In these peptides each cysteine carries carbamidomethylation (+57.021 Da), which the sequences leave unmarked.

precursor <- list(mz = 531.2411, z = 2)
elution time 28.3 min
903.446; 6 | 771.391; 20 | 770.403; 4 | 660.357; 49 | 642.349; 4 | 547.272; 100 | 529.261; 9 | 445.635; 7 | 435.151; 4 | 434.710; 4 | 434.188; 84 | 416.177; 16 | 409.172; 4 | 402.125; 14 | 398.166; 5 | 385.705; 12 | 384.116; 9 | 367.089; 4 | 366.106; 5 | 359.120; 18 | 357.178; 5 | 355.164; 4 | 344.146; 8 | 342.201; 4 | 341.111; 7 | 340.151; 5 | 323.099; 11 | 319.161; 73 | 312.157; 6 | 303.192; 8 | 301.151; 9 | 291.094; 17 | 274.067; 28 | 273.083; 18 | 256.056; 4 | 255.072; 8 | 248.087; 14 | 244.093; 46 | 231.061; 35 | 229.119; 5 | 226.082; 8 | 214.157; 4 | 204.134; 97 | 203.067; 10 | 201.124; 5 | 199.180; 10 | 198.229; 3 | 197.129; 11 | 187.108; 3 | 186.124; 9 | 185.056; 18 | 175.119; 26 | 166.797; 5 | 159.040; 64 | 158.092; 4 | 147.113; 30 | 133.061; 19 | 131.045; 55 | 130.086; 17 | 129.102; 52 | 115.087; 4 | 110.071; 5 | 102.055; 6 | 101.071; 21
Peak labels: 547.272 [y(5)]; 204.134 [y(2)]; 434.188 [y(4)]; 319.161 [y(3)]; 159.040 [b(1)]; 131.045 [a(1)]; 129.102 [y(1)-H2O]; 660.357 [y(6)]; 244.093 [int. DQ]; 231.061 [int. DD]; 147.113 [y(1)]; 274.067 [b(2)]; 101.071 [Q immonium]; 771.391 [y(7)-NH3]; 130.086 [y(1)-NH3]; 416.177 [y(4)-H2O]; 402.125 [b(3)]; 385.705 [y(7)-H2O++]; 203.067 [int. DD-CO]; 186.124 [y(2)-H2O]; 301.151 [y(3)-H2O]; 384.116 [b(3)-H2O]; 529.261 [y(5)-H2O]; 344.146 [int. LDD]; 903.446 [y(8)]; 229.119 [int. LD]; 201.124 [int. LD-CO]; 357.178 [int. DQL]; 770.403 [y(7)-H2O]; 642.349 [y(6)-H2O]; 256.056 [b(2)-H2O]; 342.201 [int. LLD]; 187.108 [y(2)-NH3]
Rank 1: (carb)-DDQLLDDGK (99%)
PTMs: carbamylation on the N-terminus
Molecular formula: C42H68N12O20
Intensity explained: 77%
Organism: Homo sapiens
Observed mass: 1060.468 Da
Residues the ladder does not order: none

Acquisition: The sample was prepared from Homo sapiens. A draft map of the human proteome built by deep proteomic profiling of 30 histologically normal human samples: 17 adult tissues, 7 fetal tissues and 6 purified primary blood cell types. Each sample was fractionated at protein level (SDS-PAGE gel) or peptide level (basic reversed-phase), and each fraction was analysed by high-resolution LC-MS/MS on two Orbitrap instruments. Recorded for this sample: clinical group: histologically normal; time: adult; material: adrenal gland; extract: basic reversed-phase peptide fractionation; method: basic reversed-phase fractionation, LTQ Orbitrap Velos; fraction: 17. The enzyme used for digestion was trypsin. Dissociation method: HCD.